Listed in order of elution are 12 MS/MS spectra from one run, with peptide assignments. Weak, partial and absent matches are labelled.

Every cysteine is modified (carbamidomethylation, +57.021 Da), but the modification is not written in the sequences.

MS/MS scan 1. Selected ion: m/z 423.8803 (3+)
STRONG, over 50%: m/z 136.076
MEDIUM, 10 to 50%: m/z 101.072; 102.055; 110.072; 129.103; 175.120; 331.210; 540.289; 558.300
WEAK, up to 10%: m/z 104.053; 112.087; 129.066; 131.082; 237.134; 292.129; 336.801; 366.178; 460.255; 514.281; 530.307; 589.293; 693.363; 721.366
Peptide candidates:
#1 VHEIMAEEGVR (99%)
PTMs: none; Observed mass: 1268.619 Da
Ion assignments: 102.055 = E immonium; 104.053 = M immonium; 110.072 = H immonium; 112.087 = R-NH3 immonium; 175.120 = y1; 237.134 = b2; 331.210 = y3; 366.178 = b3; 460.255 = y4; 589.293 = y5

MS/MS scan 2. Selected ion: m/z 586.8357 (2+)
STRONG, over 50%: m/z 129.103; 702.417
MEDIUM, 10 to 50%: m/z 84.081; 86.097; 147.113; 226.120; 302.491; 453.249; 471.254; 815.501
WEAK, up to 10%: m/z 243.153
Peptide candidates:
#1 DNKLSVAQVAK (90%)
PTMs: none; Observed mass: 1171.657 Da
Ion assignments: 84.081 = K-NH3 immonium; 86.097 = L/I immonium; 129.103 = y1-H2O; 147.113 = y1; 453.249 = b4-H2O; 471.254 = b4; 702.417 = y7; 815.501 = y8

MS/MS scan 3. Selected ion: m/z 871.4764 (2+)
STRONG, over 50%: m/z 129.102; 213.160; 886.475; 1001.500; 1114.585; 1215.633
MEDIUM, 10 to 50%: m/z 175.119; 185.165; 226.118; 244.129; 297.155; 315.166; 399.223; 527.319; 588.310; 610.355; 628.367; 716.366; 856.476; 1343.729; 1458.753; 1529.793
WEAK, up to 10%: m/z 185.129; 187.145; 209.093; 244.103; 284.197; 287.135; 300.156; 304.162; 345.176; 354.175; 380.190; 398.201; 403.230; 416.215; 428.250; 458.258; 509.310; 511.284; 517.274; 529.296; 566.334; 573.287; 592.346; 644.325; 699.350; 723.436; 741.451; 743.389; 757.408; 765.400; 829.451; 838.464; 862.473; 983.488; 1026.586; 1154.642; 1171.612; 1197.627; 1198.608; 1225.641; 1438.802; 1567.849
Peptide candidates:
#1 VLADKTIDGLQANVER (99%)
PTMs: none; Observed mass: 1740.938 Da
Ion assignments: 175.119 = y1; 185.129 = int. LA; 185.165 = a2; 213.160 = b2; 244.129 = int. DK; 284.197 = b3; 287.135 = y2-NH3; 300.156 = int. LAD; 304.162 = y2; 315.166 = int. ADK; 345.176 = int. DKT; 399.223 = b4; 403.230 = y3; 416.215 = int. ADKT; 428.250 = int. LADK; 458.258 = int. DKTI; 509.310 = b5-H2O; 517.274 = y4; 527.319 = b5; 588.310 = y5; 610.355 = b6-H2O; 628.367 = b6; 716.366 = y6; 723.436 = b7-H2O; 741.451 = b7; 765.400 = y14²⁺; 829.451 = y7; 838.464 = b8-H2O; 856.476 = b8; 862.473 = precursor-H2O²⁺; 886.475 = y8; 983.488 = y9-H2O; 1001.500 = y9; 1026.586 = b10; 1114.585 = y10; 1154.642 = b11; 1197.627 = y11-H2O; 1198.608 = y11-NH3; 1215.633 = y11; 1343.729 = y12; 1438.802 = b14; 1458.753 = y13; 1529.793 = y14

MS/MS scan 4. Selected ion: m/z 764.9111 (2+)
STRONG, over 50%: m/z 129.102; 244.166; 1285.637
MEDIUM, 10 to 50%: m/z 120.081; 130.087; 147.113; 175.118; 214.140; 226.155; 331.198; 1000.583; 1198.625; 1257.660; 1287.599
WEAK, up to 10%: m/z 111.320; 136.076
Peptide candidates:
#1 DAEGRPLLQFASPK (90%)
PTMs: none; Observed mass: 1527.808 Da
Ion assignments: 120.081 = F immonium; 129.102 = y1-H2O; 130.087 = y1-NH3; 147.113 = y1; 226.155 = y2-H2O; 244.166 = y2; 331.198 = y3; 1000.583 = y9; 1198.625 = b11

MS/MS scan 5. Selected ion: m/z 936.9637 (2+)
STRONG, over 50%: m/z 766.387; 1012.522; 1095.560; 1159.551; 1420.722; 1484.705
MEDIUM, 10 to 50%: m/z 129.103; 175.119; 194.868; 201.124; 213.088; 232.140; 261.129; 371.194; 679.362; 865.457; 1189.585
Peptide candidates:
#1 LSTSPDIM(ox)FVSGQTAFR (99%)
PTMs: oxidation on M8; Observed mass: 1871.913 Da
Ion assignments: 175.119 = y1; 201.124 = b2; 213.088 = int. PD; 261.129 = int. IM(ox); 371.194 = b4-H2O; 679.362 = y6; 766.387 = y7; 865.457 = y8; 1012.522 = y9; 1095.560 = y10-CH4SO; 1159.551 = y10; 1420.722 = y13-CH4SO; 1484.705 = y13

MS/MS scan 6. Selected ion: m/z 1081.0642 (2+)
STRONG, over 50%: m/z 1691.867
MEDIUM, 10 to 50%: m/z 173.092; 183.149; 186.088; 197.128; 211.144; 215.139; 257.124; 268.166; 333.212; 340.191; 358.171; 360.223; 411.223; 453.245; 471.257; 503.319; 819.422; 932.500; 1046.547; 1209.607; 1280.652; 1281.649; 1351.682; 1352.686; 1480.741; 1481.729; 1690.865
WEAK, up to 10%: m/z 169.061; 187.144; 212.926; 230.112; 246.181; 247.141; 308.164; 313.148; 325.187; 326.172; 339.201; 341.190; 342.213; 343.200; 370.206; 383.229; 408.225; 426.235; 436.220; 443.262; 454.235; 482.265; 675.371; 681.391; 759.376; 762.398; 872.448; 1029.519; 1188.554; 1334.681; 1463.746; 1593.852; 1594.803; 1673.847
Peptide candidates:
#1 LTAGQPLEAAYNLGSGDGLSVK (99%)
PTMs: none; Observed mass: 2160.114 Da
Ion assignments: 173.092 = int. TA; 183.149 = int. PL-CO; 186.088 = int. GQ; 187.144 = a2; 197.128 = b2-H2O; 211.144 = int. PL; 215.139 = b2; 230.112 = int. TAG; 246.181 = y2; 257.124 = int. AGQ; 268.166 = b3-H2O; 325.187 = b4-H2O; 333.212 = y3; 339.201 = int. QPL; 343.200 = b4; 358.171 = int. TAGQ; 411.223 = int. PLEA; 443.262 = a5; 453.245 = b5-H2O; 454.235 = b5-NH3; 471.257 = b5; 503.319 = y5; 675.371 = y7; 681.391 = b7; 762.398 = y8; 819.422 = y9; 932.500 = y10; 1029.519 = y11-NH3; 1046.547 = y11; 1209.607 = y12; 1280.652 = y13; 1281.649 = y13+i; 1351.682 = y14; 1352.686 = y14+i; 1480.741 = y15; 1673.847 = y17-NH3; 1690.865 = y17

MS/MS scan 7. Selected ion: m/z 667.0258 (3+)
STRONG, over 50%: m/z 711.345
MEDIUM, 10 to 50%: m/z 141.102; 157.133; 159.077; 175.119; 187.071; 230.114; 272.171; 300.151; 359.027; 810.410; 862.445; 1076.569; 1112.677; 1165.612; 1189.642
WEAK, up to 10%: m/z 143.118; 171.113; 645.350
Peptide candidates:
#1 AILVHAINDEIVPFYER (90%)
PTMs: none; Observed mass: 1998.056 Da
Ion assignments: 157.133 = a2; 175.119 = y1; 711.345 = y5; 810.410 = y6; 1076.569 = b10; 1189.642 = b11

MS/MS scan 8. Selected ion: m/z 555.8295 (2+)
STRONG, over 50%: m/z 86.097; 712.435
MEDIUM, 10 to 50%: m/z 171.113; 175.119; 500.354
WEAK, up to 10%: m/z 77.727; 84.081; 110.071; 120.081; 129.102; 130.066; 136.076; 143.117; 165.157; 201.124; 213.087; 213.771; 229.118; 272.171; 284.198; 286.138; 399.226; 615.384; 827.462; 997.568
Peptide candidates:
#1 LGLDPDLLVR (99%)
PTMs: none; Observed mass: 1109.644 Da
Ion assignments: 86.097 = L/I immonium; 143.117 = a2; 171.113 = b2; 175.119 = y1; 201.124 = int. LD-CO; 213.087 = int. DP; 229.118 = int. LD; 284.198 = b3; 286.138 = int. GLD; 399.226 = b4; 500.354 = y4; 615.384 = y5; 712.435 = y6; 827.462 = y7; 997.568 = y9

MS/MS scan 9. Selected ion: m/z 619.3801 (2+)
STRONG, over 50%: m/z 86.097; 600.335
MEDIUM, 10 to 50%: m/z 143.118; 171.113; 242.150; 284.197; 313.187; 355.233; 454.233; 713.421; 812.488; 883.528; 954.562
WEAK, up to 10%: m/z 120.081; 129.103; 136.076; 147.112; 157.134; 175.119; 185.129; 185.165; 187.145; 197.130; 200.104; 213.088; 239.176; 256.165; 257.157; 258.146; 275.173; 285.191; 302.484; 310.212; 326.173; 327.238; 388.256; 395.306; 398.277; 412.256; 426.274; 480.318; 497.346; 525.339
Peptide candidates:
#1 GLLAAVIPDLQK (99%)
PTMs: none; Observed mass: 1236.746 Da
Ion assignments: 86.097 = L/I immonium; 129.103 = y1-H2O; 143.118 = a2; 147.112 = y1; 157.134 = int. LA-CO; 171.113 = b2; 185.129 = int. LA; 213.088 = int. PD; 242.150 = int. LQ; 256.165 = int. LAA; 258.146 = y2-NH3; 275.173 = y2; 284.197 = b3; 310.212 = int. VIP; 326.173 = int. IPD; 327.238 = a4; 355.233 = b4; 388.256 = y3; 398.277 = a5; 426.274 = b5; 454.233 = int. PDLQ; 497.346 = a6; 525.339 = b6; 600.335 = y5; 713.421 = y6; 812.488 = y7; 883.528 = y8; 954.562 = y9

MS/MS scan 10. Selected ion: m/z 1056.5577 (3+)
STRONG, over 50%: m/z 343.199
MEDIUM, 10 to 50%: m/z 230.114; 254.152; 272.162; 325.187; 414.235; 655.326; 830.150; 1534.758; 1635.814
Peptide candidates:
#1 ISAALADPAPLNWVITGDSITHGLVHTQGGR (60%)
Observed mass: 3166.651 Da
Ion assignments: 230.114 = int. TQ; 254.152 = b3-H2O; 272.162 = b3; 325.187 = b4-H2O; 343.199 = b4; 655.326 = y6; 1534.758 = y15; 1635.814 = y16

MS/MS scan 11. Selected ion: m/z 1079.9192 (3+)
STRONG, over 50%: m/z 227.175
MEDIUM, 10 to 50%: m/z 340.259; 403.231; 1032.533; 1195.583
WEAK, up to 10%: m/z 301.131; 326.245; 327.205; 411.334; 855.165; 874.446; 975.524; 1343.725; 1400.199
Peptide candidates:
#1 ILLVNGPNLNLLGTREPEVYGTATLADVER (45%)
#2 ILLVNGPNLNLLGSREPEIYGTATLADVER (45%)
Different peptides fit this precursor.
Observed mass: 3236.736 Da
Ion assignments for the leading candidate: 227.175 = b2; 326.245 = int. LLV; 327.205 = int. LVN; 340.259 = b3; 403.231 = y3; 874.446 = y8; 975.524 = y9; 1032.533 = y10; 1195.583 = y11; 1400.199 = y26²⁺

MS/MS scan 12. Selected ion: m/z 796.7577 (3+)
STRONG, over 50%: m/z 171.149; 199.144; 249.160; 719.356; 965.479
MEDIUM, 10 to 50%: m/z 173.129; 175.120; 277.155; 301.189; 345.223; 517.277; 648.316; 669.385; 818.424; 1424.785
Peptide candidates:
#1 VVFATPRPILEEAFVAMGDAVR (90%)
PTMs: none; Observed mass: 2387.251 Da
Ion assignments: 171.149 = a2; 175.120 = y1; 199.144 = b2; 345.223 = y3; 517.277 = y5; 648.316 = y6; 719.356 = y7; 818.424 = y8; 965.479 = y9

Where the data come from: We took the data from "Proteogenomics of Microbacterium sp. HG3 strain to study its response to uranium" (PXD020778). Sample origin: Microbacterium sp. Experimental condition: strain: HG3. Digestion: trypsin. Acquisition was done on Q Exactive HF.